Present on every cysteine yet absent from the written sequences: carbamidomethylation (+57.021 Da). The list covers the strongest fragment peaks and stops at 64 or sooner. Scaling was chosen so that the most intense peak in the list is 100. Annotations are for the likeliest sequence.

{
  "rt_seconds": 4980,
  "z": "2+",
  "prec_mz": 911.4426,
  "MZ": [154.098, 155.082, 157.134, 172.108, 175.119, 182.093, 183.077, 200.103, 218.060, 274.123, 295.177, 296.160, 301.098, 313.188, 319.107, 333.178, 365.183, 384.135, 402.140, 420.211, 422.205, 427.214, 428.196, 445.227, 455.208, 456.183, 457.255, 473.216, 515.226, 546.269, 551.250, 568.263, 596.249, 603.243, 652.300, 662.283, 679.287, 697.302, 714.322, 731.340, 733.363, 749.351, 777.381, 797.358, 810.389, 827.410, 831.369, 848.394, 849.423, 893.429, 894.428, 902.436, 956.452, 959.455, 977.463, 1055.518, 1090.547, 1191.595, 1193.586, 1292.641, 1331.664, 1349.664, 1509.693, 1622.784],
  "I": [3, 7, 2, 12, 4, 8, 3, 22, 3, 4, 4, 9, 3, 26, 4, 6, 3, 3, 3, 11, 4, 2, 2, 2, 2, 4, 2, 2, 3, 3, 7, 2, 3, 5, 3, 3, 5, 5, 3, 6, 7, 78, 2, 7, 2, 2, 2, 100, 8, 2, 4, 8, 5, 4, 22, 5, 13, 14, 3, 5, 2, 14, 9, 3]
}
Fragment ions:
333.178,y3 +GEK
420.211,y4 +S
551.250,y5 +M
652.300,y6 +T
749.351,y7 +P
977.463,y9 +EV
1090.547,y10 +I
1191.595,y11 +T
1292.641,y12 +T
1349.664,y13 +G
1509.693,y14 +C
1622.784,y15 +L
200.103,b2 +QA
313.188,b3 +L
473.216,b4 +C
731.340,y7-H2O
959.455,y9-H2O
1331.664,y13-H2O
182.093,b2-H2O
183.077,b2-NH3
295.177,b3-H2O
296.160,b3-NH3
455.208,b4-H2O
714.322,b7-H2O
827.410,b8-H2O
956.452,b9-H2O
1055.518,b10-H2O
172.108,a2
445.227,a4
902.436,prec-H2O++
218.060,internal CG
274.123,internal LC
301.098,internal CGT-H2O
319.107,internal CGT
603.243,internal PTMSGE
Assignment: QALCGTTIEVPTMSGEK (0.99)
Modifications: only the fixed ones; Formula: C75H128N20O28S2; Share of listed intensity explained: 62%; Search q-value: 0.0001; Measured neutral mass: 1820.871 Da; Stretches of unproven order: Q1-A2, E9-V10, G15-K17

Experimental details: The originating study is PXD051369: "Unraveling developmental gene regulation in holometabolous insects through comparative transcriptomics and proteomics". In terms of species, the sample is from Bombyx mori. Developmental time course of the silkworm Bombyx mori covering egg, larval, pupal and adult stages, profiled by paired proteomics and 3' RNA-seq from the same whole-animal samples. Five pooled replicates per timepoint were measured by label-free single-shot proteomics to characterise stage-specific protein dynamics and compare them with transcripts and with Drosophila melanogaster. The sample: material: whole animal; time: egg, freshly laid (white); stage: egg. The digesting enzyme was trypsin. Precursors were fragmented using HCD; instrument: Orbitrap Exploris 480.